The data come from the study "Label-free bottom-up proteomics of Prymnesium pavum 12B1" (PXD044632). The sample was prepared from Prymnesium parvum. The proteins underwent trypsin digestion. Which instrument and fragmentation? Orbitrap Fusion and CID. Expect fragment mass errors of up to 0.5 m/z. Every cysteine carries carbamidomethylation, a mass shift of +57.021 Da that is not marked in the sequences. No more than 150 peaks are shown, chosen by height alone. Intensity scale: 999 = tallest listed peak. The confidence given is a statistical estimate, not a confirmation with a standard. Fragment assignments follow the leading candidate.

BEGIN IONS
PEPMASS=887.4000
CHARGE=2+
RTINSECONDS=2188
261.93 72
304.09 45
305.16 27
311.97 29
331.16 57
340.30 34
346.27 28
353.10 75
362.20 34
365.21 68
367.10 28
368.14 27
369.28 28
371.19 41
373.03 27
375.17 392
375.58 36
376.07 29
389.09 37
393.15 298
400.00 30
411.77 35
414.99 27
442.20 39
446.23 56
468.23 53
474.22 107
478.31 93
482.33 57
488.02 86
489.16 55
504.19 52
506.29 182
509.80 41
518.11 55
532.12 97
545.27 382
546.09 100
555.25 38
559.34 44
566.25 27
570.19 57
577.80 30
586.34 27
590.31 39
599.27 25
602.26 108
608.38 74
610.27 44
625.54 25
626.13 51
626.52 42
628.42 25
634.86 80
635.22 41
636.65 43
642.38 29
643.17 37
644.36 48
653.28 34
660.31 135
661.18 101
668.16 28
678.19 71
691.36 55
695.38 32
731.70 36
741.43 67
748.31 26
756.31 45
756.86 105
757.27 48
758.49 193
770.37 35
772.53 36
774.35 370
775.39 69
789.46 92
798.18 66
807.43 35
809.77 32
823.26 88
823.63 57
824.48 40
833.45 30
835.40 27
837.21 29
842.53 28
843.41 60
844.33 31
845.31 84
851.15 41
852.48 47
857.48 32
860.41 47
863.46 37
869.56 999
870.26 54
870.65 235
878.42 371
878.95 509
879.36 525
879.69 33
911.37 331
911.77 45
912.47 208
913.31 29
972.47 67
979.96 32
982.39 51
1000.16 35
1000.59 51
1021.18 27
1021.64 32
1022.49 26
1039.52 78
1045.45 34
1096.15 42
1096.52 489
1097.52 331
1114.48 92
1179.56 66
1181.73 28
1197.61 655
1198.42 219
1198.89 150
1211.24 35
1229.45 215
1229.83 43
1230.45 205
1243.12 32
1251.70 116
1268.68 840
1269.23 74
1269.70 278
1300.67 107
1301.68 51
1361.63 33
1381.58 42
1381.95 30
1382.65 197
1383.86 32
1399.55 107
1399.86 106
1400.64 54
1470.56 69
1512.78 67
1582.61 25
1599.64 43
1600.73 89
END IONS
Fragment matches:
mz,ion
304.09,y2
375.17,y3
474.22,y4
545.27,y5
774.35,y7
911.37,y8
1039.52,y9
1096.52,y10
1197.61,y11
1268.68,y12
1512.78,y14
756.86,y14^2
393.15,b3
506.29,b4
678.19,b6
863.46,b8
1114.48,b10
1229.45,b11
1300.67,b12
1399.55,b13
1470.56,b14
1599.64,b15
756.31,y7-H2O
1179.56,y11-H2O
845.31,b8-H2O
982.39,b9-H2O
1382.65,b13-NH3
1582.61,b15-NH3
478.31,a4
835.40,a8
972.47,a9
660.31,y6 or b6-H2O
878.42,p-H2O^2
879.36,p-NH3^2
546.09,y5+i
775.39,y7+i
1097.52,y10+i
1198.42,y11+i
1301.68,b12+i
Candidates:
- CTMIATGQHNDAVAER [secure]
PTMs: only the fixed ones; Theoretical neutral mass: 1772.7934 Da; Intensity explained: 50%; Protein's organism: Prymnesium parvum; Precursor neutral mass: 1772.785 Da; Residues the ladder does not order: C1-T2